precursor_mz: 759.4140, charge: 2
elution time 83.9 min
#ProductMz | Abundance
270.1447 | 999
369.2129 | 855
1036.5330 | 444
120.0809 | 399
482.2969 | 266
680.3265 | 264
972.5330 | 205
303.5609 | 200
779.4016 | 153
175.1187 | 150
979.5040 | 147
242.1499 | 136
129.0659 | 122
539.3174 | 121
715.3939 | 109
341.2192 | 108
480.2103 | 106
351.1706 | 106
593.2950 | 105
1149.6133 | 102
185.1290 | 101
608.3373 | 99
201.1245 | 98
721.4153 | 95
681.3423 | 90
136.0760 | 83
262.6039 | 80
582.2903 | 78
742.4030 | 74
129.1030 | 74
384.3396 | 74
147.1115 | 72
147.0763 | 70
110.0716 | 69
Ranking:
1. [+27.9949]-IQVLGSLVSLEM[+15.9949]GK (good)
Share of listed intensity explained: 75%; Backbone bonds with an ion: 10 of 13; Taxon: Bos taurus; Order taken from the database: I1-Q2, S6-L7, M12-G13
Explained peaks:
129.10 → y1-H2O
147.11 → y1
201.12 → int SL
242.15 → a2
270.14 → b2
341.22 → a3
351.17 → y3
369.21 → b3
480.21 → y4
482.30 → b4
539.32 → b5
593.30 → y5
608.34 → b6-H2O
680.33 → y6
715.39 → y7-CH4SO
721.42 → b7-H2O
779.40 → y7
972.53 → y10-CH4SO
979.50 → y9
1036.53 → y10
1149.61 → y11

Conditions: The sample material stems from Bos taurus. Sample details: strain: German Holstein; material: kidney cortex and medulla; medium: total mixed ration, 15% crude protein. The proteins were cleaved with trypsin. The data come from Q Exactive HF.